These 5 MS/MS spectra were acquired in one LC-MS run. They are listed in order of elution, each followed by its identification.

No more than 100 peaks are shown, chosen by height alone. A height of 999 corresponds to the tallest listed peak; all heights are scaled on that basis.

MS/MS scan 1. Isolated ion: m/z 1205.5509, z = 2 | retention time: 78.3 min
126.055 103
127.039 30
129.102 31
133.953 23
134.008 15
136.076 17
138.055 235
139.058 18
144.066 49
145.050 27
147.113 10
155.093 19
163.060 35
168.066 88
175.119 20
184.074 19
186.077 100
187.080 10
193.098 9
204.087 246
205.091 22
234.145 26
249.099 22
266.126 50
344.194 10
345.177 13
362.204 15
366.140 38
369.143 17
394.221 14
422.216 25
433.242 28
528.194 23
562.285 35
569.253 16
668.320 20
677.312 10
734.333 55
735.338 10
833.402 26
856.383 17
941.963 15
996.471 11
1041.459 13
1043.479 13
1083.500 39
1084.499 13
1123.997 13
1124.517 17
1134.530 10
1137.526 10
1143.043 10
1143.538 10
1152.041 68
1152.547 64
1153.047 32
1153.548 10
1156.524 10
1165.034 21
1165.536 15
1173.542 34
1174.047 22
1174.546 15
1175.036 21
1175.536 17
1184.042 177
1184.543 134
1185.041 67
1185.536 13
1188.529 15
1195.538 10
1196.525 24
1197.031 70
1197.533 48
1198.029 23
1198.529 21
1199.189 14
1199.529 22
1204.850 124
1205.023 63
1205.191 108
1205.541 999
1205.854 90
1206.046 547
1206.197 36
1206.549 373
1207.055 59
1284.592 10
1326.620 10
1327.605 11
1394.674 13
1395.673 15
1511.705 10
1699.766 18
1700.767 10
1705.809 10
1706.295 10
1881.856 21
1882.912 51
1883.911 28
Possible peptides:
- HQGVM[+15.9949]VGM[+15.9949]GQKDSYVGDEAQNK (probable)
From protein: Actin-4 (S5M6F6); Residues: 41-62; Stretches of unproven order: H1-Q2, G3-V4, G7-Q10, K11-N21
Labelled peaks:
y1-18	129.102
imm. Y	136.076
y1	147.113
b2-17	249.099
b2	266.126
a4	394.221
b4	422.216
b5	569.253
b6	668.320
y12^2	677.312
b21-17^2	1123.997
parent-64^2	1173.542
parent-64^2 iso1	1174.047
parent-64^2 iso2	1174.546
parent-18^2	1196.525
parent-17^2	1197.031
parent-17^2 iso1	1197.533
parent-17^2 iso2	1198.029
parent-17^2 iso3	1198.529
parent^2	1205.541
parent^2 iso1	1206.046
parent^2 iso2	1206.549
parent^2 iso3	1207.055

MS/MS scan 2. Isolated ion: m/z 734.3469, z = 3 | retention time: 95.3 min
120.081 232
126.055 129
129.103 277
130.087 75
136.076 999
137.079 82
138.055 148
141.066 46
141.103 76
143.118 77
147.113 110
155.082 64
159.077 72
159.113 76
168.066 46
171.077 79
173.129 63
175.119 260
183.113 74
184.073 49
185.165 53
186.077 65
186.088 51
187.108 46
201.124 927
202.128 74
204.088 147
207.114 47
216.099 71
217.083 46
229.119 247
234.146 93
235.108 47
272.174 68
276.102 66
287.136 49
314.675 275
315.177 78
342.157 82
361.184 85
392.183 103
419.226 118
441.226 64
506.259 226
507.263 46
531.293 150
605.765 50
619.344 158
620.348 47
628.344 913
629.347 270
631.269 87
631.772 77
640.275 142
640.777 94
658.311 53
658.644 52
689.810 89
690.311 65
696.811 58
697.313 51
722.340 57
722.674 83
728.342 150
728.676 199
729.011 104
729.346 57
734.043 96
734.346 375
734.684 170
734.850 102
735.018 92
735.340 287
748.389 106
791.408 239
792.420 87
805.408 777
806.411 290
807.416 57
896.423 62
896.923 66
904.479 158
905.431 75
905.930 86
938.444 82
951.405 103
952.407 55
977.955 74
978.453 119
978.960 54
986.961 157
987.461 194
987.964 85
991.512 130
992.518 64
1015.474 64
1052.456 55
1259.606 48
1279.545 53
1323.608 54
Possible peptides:
- FGHVFM[+15.9949]SETGTSVGEISGQSK (probable)
Stretches of unproven order: F1-H3, F5-E8, G10-T11, G18-Q19
Labelled peaks:
imm. F	120.081
y1-18	129.103
y1-17	130.087
y1	147.113
y2	234.146
b3	342.157
y4	419.226
b4	441.226
y5	506.259
y5 iso1	507.263
b11^2	605.765
y6	619.344
y6 iso1	620.348
b12-18^2	640.275
b12-18^2 iso1	640.777
b13-18^2	689.810
b13-18^2 iso1	690.311
parent-18^3	728.342
parent-18^3 iso1	728.676
parent-18^3 iso2	729.011
parent-18^3 iso3	729.346
parent^3	734.346
parent^3 iso1	734.684
parent^3 iso2	735.018
y7	748.389
y8	805.408
y8 iso1	806.411
y8 iso2	807.416
y9	904.479
b8	951.405
b8 iso1	952.407
y10	991.512
y10 iso1	992.518
b9	1052.456
b12-18	1279.545

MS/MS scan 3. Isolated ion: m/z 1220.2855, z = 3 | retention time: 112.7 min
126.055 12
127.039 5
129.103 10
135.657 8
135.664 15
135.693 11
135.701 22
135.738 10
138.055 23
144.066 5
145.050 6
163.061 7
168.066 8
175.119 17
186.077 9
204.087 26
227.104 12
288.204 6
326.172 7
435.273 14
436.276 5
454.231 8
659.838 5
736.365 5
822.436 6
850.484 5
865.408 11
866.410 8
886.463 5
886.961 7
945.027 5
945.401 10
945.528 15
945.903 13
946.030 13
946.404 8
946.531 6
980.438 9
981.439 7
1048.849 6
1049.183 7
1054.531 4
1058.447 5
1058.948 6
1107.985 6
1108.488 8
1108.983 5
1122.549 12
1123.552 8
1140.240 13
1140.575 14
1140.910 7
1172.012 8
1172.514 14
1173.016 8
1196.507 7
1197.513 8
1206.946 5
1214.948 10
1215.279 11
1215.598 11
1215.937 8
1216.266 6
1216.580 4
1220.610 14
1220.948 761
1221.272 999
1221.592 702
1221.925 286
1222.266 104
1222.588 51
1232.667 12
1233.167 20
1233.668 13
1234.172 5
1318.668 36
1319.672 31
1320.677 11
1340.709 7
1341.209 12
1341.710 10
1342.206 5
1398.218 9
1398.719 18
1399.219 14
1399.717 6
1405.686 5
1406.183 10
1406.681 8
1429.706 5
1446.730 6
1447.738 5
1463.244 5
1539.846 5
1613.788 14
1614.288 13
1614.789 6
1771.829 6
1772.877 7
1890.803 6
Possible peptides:
- LEVSAPPRPPPPSAAAPPRPPPPADTDDEGEDIFR (probable)
From protein: Vinculin (A0A8R2M8N6); Residues: 753-787; Stretches of unproven order: L1-R8, P9-R19, P20-D25, T26-D27, G30-D32, I33-F34
Labelled peaks:
y1	175.119
y3	435.273
y3 iso1	436.276
y6	736.365
b8	850.484
y7	865.408
y7 iso1	866.410
b19^2	945.027
y8	980.438
y8 iso1	981.439
y10	1196.507
y10 iso1	1197.513

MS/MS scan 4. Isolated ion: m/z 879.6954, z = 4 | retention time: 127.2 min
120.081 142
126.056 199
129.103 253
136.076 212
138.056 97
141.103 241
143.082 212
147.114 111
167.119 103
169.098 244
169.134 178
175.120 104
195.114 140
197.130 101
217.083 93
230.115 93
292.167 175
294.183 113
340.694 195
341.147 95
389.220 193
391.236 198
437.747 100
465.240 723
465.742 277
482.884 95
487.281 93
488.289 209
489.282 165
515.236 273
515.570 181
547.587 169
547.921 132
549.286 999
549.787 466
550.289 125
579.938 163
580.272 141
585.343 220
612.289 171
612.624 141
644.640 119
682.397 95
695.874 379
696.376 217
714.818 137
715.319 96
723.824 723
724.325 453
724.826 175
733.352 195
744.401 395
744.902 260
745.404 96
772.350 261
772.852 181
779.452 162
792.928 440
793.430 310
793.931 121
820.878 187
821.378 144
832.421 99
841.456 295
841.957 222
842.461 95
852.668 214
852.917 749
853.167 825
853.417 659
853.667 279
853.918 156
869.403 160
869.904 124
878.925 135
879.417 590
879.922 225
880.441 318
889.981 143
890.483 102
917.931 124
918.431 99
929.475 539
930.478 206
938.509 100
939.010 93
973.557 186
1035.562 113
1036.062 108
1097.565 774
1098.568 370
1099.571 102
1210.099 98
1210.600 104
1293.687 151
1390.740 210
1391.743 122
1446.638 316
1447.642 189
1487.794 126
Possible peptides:
- AASEMESALGQHYAPPPPPPPPPVPAPVEDNLSR (secure)
From protein: Vinculin (A0A8R2M8N6); Residues: 715-748; Stretches of unproven order: E4-A14, P23-V24, P25-A26, E29-D30, N31-S33
Labelled peaks:
imm. Y	136.076
int(AP-28)	141.103
b2	143.082
int(PP-28)	167.119
int(AP)	169.098
int(PV-28)	169.134
y1	175.120
int(PP)	195.114
int(PV)	197.130
int(SE)	217.083
b3	230.115
int(PPP)	292.167
int(PPV)	294.183
b4-18	341.147
int(PPPP)	389.220
int(PPPV)	391.236
y8^2	465.240
y8^2 iso1	465.742
int(PPPPV)	488.289
y4	489.282
y10^2	549.286
y10^2 iso1	549.787
y10^2 iso2	550.289
int(PPPPPV)	585.343
y13^2	695.874
y13^2 iso1	696.376
b14-18^2	714.818
b14-18^2 iso1	715.319
b14^2	723.824
b14^2 iso1	724.325
b14^2 iso2	724.826
y6	733.352
y14^2	744.401
y14^2 iso1	744.902
y14^2 iso2	745.404
b15^2	772.350
b15^2 iso1	772.852
y15^2	792.928
y15^2 iso1	793.430
y15^2 iso2	793.931
b16^2	820.878
b16^2 iso1	821.378
y7	832.421
y16^2	841.456
y16^2 iso1	841.957
y16^2 iso2	842.461
b17^2	869.403
b17^2 iso1	869.904
y17^2	889.981
y17^2 iso1	890.483
b18^2	917.931
b18^2 iso1	918.431
y8	929.475
y8 iso1	930.478
y18^2	938.509
y18^2 iso1	939.010
y20^2	1035.562
y20^2 iso1	1036.062
y10	1097.565
y10 iso1	1098.568
y10 iso2	1099.571
b24^2	1210.099
b24^2 iso1	1210.600
y12	1293.687
y13	1390.740
y13 iso1	1391.743
b14	1446.638
b14 iso1	1447.642
y14	1487.794

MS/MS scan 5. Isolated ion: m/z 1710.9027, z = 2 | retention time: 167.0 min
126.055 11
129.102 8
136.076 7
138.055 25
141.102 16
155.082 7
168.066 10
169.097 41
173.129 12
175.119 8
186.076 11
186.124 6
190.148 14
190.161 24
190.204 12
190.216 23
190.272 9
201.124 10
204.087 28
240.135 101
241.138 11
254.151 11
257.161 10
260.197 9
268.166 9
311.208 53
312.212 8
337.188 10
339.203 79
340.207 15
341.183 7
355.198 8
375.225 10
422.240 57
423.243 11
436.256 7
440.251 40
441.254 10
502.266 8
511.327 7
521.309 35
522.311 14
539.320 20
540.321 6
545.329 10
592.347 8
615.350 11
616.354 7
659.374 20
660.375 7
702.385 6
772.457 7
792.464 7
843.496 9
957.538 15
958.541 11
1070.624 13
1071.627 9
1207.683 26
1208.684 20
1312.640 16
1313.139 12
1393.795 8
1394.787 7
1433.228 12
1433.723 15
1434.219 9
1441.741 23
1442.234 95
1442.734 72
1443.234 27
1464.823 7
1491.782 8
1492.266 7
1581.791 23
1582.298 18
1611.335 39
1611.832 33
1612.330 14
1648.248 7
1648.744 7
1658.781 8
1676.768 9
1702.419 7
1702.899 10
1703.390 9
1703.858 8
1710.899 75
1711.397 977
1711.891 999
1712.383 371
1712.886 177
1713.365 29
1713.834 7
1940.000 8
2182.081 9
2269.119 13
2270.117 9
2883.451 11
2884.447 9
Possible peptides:
- TVPAAVPGVTFLSGGQSEEEASVHLNAINAVDLK (secure)
Stretches of unproven order: T1-V2, P3-A5, P7-V9, T10-E20, S22-V23, A30-V31, L33-K34
Labelled peaks:
y1-18	129.102
a2	173.129
b2	201.124
int(PAA)	240.135
int(PAA) iso1	241.138
int(VPG)	254.151
y2	260.197
int(VPA)	268.166
int(VPAA)	339.203
int(VPAA) iso1	340.207
int(PGVT)	355.198
y3	375.225
b5-18	422.240
b5-18 iso1	423.243
int(PAAVP)	436.256
b5	440.251
b5 iso1	441.254
int(PGVTF)	502.266
a6	511.327
b6-18	521.309
b6-18 iso1	522.311
b6	539.320
b6 iso1	540.321
y5	545.329
int(PGVTFL)	615.350
int(PGVTFL) iso1	616.354
y6	659.374
y6 iso1	660.375
y7	772.457
b9	792.464
y8	843.496
y9	957.538
y9 iso1	958.541
y10	1070.624
y10 iso1	1071.627
y11	1207.683
y11 iso1	1208.684
y13	1393.795
y13 iso1	1394.787
y28-17^2	1433.228
y28-17^2 iso1	1433.723
y28-17^2 iso2	1434.219
y28^2	1441.741
y14	1464.823
parent^2	1710.899

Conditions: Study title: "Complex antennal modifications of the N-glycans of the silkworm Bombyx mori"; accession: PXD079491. Sample from Bombyx mori. The study characterises the N-glycome and N-glycoproteome of the silkworm Bombyx mori larvae and pupae, including virus-susceptible and virus-resistant strains, and finds glucuronylated and phosphorylcholine-modified glycans. The deposited run is a HILIC-enriched tryptic glycopeptide sample used to identify which proteins carry these glycans. The digestion used trypsin. Which instrument and fragmentation? Q Exactive HF and HCD.